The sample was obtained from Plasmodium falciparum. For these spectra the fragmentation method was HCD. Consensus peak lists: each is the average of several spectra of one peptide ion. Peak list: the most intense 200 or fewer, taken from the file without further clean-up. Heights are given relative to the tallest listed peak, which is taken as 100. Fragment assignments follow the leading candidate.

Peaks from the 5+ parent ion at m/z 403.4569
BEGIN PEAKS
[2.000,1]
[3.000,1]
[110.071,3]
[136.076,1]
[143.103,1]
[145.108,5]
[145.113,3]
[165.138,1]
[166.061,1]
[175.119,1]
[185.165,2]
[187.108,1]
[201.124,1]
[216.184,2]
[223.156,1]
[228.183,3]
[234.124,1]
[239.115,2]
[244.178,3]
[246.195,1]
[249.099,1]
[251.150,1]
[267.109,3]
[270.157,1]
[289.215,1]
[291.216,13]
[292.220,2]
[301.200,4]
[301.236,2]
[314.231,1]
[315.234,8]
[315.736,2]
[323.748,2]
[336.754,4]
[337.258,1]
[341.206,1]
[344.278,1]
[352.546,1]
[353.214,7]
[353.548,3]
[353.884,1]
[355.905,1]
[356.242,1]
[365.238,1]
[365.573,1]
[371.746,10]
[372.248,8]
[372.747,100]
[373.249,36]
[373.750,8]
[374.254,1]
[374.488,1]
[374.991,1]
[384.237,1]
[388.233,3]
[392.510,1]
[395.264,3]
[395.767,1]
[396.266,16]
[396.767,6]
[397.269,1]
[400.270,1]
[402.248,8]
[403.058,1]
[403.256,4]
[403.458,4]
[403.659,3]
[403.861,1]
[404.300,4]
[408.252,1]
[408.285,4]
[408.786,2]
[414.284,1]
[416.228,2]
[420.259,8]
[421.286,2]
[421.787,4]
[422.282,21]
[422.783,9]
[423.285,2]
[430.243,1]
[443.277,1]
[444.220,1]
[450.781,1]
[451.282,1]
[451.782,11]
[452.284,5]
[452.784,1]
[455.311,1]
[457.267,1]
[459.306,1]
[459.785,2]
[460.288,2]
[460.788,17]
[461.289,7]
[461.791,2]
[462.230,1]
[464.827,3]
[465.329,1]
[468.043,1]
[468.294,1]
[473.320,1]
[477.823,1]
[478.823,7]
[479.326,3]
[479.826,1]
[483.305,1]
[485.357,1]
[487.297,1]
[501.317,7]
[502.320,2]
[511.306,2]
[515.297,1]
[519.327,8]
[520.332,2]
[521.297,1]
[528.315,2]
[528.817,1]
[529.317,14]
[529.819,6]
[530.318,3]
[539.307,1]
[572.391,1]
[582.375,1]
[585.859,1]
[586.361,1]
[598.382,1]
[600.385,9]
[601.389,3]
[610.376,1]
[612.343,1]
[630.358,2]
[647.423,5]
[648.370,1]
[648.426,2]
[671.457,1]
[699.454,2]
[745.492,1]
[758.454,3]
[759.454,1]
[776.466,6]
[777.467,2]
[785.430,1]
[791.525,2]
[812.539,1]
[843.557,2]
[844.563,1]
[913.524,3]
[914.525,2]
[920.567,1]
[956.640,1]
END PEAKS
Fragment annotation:
372.75  b4^2
373.25  b4^2 M+1
422.28  b5^2
460.79  y5^2
396.27  y4^2
529.32  y6^2
291.22  y1
451.78  y5-H2O^2
600.39  internal IK[+144.1021]DV
422.78  b5^2 M+1
402.25  y2-H2O
519.33  y3
315.23  b3^2
420.26  y2
373.75  b4^2 M+2
478.82  b6^2
461.29  y5^2 M+1
353.21  y6^3
501.32  y3-H2O
529.82  y6^2 M+1
396.77  y4^2 M+1
145.11  tag ion
452.28  y5-H2O^2 M+1
403.26  y2-H2O M+1
403.46  parent^5
110.07  imm(H)
353.55  y6^3 M+1
479.33  b6^2 M+1
388.23  internal K[+144.1021]D
267.11  internal HE
601.39  internal IK[+144.1021]DV M+1
530.32  y6^2 M+2
403.66  parent^5 M+1
244.18  b1
239.12  internal HE-CO
843.56  b5
630.36  internal EK[+144.1021]VE
520.33  y3 M+1
423.29  b5^2 M+2
502.32  y3-H2O M+1
315.74  b3^2 M+1
791.53  y4
461.79  y5^2 M+2
216.18  a1
292.22  y1 M+1
585.86  y7^2
521.30  internal HEK[+144.1021]-H2O
452.78  y5-H2O^2 M+2
397.27  y4^2 M+2
249.10  internal HE-H2O
586.36  y7^2 M+1
539.31  internal HEK[+144.1021]
920.57  y5
374.25  b4^2 M+3
403.86  parent^5 M+2
251.15  internal LH
408.25  b8^3
479.83  b6^2 M+2
844.56  b5 M+1
365.57  b7^3 M+1
365.24  b7^3
223.16  internal LH-CO
487.30  internal K[+144.1021]DV
956.64  b6
353.88  y6^3 M+2
Suggested sequence: [+144.1021]-VIK[+144.1021]DVLHEK[+144.1021]VEK[+144.1021] (99%)
PTMs: an iTRAQ 4-plex tag on the N-terminus, an iTRAQ 4-plex tag on K3, an iTRAQ 4-plex tag on K9 and an iTRAQ 4-plex tag on K12
Formula: C81[13C]12H161N21[15N]4O23